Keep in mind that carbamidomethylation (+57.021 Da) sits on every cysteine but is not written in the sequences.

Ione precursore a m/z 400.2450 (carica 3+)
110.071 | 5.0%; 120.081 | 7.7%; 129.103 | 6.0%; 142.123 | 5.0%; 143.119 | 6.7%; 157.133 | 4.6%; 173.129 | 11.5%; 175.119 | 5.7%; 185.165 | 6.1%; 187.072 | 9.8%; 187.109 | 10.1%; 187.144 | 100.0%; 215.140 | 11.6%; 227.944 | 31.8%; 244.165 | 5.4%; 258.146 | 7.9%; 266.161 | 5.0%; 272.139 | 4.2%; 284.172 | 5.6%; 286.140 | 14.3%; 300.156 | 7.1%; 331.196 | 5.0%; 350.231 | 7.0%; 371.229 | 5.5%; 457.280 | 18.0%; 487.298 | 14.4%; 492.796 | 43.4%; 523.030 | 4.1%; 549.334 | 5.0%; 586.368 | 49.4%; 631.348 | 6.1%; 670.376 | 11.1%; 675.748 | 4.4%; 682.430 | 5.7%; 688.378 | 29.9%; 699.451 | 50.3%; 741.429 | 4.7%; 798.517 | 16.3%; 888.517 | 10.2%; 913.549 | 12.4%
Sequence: TLADVLVRSPK
Conf.: very strong
PTMs: none
Molecular formula: C53H95N15O16
Monoisotopic mass: 1197.7081 Da
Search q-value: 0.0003
Organism: Heterocephalus glaber
Measured neutral mass: 1197.713 Da
Order not fixed by the main ion series: P10-K11
Annotation:
- y1-H2O, 129.103
- internal-AD, 187.072
- a2, 187.144
- b2, 215.140
- y2, 244.165
- internal-ADV, 286.140
- internal-LAD, 300.156
- y3, 331.196
- y6^2, 350.231
- y8^2, 457.280
- y4, 487.298
- y9^2, 492.796
- y10^2, 549.334
- y5, 586.368
- y6-NH3, 682.430
- y6, 699.451
- y7, 798.517
- y8, 913.549

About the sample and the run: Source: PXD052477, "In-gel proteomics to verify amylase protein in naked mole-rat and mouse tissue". Species in the dataset: Mus musculus and Heterocephalus glaber. Enzymatic digestion was performed using trypsin. The instrument in this experiment was Orbitrap Exploris 480; ions were fragmented by HCD.